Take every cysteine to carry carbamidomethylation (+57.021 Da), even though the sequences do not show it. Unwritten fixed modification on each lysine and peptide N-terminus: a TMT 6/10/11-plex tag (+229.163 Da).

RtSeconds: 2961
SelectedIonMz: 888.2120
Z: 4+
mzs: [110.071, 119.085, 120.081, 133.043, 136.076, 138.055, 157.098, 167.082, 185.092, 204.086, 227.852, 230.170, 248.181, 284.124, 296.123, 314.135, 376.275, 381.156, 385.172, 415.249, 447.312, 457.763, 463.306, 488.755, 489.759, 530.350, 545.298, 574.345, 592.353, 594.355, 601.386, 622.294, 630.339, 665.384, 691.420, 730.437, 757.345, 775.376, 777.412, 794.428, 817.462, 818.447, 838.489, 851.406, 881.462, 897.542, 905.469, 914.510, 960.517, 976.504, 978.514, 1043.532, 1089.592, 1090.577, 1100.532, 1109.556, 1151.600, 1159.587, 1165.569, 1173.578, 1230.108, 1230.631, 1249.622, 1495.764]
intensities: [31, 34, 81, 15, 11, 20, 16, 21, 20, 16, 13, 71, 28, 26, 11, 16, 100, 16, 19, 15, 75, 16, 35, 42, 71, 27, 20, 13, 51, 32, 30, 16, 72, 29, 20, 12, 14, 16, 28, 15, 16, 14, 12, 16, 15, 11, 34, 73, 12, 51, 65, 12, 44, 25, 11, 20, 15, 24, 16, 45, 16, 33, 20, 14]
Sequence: GQSQFQALCFVTQLQHNEIIPSEAM(+15.99)AK
P(correct): 0.99
Theoretical neutral mass: 3548.8162 Da | Bond coverage: 17 of 26 | Organism: Homo sapiens | Measured neutral mass: 3548.819 Da | Order not shown by the fragments: G1-Q2, S3-Q4, F10-V11, T12-E18
Annotation: 376.275 (y1 +K) | 447.312 (y2 +A) | 594.355 (y3 +M(+15.99)) | 665.384 (y4 +A) | 794.428 (y5 +E) | 881.462 (y6 +S) | 978.514 (y7 +P) | 489.759 (y7++) | 415.249 (b2 +GQ) | 630.339 (b4 +SQ) | 777.412 (b5 +F) | 905.469 (b6 +Q) | 976.504 (b7 +A) | 1089.592 (b8 +L) | 1249.622 (b9 +C) | 1495.764 (b11 +FV) | 1173.578 (b18++) | 1230.108 (b19++ +I) | 530.350 (y3-CH4SO) | 601.386 (y4-CH4SO) | 817.462 (y6-CH4SO) | 914.510 (y7-CH4SO) | 960.517 (y7-H2O) | 457.763 (y7-CH4SO++) | 1043.532 (b16-NH3++) | 1100.532 (b17-NH3++) | 157.098 (int(PS-CO)) | 167.082 (int(PS-H2O)) | 185.092 (int(PS)) | 296.123 (int(PSE-H2O)) | 314.135 (int(PSE)) | 385.172 (int(PSEA)) | 110.071 (imm. H) | 120.081 (imm. F) | 133.043 (imm. C(cam)) | 230.170 (tag ion)

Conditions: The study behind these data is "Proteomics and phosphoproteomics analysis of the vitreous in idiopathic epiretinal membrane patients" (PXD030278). The biological source of the sample is Homo sapiens. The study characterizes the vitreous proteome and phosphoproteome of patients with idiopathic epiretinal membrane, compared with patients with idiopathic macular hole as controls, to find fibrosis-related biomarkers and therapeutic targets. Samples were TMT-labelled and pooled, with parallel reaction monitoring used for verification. Experimental condition: material: vitreous humor. The digest was prepared with trypsin. Instrument: Orbitrap Exploris 480; fragmentation: HCD.